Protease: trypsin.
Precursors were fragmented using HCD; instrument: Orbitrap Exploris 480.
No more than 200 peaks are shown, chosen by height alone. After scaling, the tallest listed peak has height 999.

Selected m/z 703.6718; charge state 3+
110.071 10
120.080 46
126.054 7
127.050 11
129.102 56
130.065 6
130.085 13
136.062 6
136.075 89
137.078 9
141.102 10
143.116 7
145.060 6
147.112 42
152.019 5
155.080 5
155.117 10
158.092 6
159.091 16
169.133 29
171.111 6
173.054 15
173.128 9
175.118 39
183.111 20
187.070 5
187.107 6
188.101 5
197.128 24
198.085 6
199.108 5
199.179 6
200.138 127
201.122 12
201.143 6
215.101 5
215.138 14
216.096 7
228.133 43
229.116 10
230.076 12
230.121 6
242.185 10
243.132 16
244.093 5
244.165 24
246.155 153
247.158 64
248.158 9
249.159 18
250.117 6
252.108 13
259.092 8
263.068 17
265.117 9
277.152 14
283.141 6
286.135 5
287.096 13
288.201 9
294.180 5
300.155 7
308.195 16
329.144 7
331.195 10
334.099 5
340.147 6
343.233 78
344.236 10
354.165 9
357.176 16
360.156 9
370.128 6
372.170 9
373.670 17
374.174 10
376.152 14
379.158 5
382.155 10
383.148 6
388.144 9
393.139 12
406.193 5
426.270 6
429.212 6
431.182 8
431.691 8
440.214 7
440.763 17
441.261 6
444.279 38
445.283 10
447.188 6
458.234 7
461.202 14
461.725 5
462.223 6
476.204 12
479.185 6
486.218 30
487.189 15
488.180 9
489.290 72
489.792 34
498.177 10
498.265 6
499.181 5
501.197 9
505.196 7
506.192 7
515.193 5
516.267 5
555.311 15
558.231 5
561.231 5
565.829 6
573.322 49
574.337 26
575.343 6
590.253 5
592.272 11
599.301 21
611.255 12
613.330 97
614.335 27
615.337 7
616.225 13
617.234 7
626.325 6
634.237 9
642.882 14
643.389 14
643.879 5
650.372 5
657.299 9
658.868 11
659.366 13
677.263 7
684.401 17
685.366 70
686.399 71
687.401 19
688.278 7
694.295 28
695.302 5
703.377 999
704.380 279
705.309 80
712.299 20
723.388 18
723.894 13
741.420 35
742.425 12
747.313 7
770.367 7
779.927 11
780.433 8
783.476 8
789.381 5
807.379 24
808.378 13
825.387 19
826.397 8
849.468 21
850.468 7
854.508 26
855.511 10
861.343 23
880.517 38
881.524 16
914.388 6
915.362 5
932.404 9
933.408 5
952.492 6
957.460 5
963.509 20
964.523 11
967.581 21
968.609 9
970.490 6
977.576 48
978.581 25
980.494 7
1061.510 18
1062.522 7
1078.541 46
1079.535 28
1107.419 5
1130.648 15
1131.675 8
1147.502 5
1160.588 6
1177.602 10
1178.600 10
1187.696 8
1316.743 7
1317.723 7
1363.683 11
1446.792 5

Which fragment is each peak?
147.112: y1+ +K, 343.233: y3+ +PV, 444.279: y4+ +T, 573.322: y5+ +E, 686.399: y6+ +I, 849.468: y7+ +Y, 963.509: y8+ +N, 1078.541: y9+ +D, 1177.602: y10+ +V, 228.133: b2+ +NI, 357.176: b3+ +E, 486.218: b4+ +E, 599.301: b5+ +L, 932.404: b8+ +M[Oxidation]DA, 129.102: y1-H2O+, 130.085: y1-NH3+, 426.270: y4-H2O+, 555.311: y5-H2O+, 1061.510: y9-NH3+, 1160.588: y10-NH3+, 340.147: b3-NH3+, 914.388: b8-H2O+, 915.362: b8-NH3+, 200.138: a2+, 329.144: internal-VDN, 376.152: internal-LM[Oxidation]D, 393.139: internal-DNY, 406.193: internal-YIE, 447.188: internal-LM[Oxidation]DA, 505.196: internal-ELM[Oxidation]D, 136.075: imm(Y), 137.078: imm(Y) iso1, 201.143: a2+ iso1, 344.236: y3+ iso1, 445.283: y4+ iso1, 687.401: y6+ iso1, 850.468: y7+ iso1, 933.408: b8+ iso1, 1062.522: y9-NH3+ iso1, 1079.535: y9+ iso1, 1178.600: y10+ iso1

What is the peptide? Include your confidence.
{"NIEELM[Oxidation]DAVDNYIETPVK": 0.99}

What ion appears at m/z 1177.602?
It is y10+ at m/z 1177.602: the last 10 residues (VDNYIETPVK), charge 1+.

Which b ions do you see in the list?
b2, b3, b4, b5 and b8.

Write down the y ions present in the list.
y1, y3, y4, y5, y6, y7, y8, y9 and y10.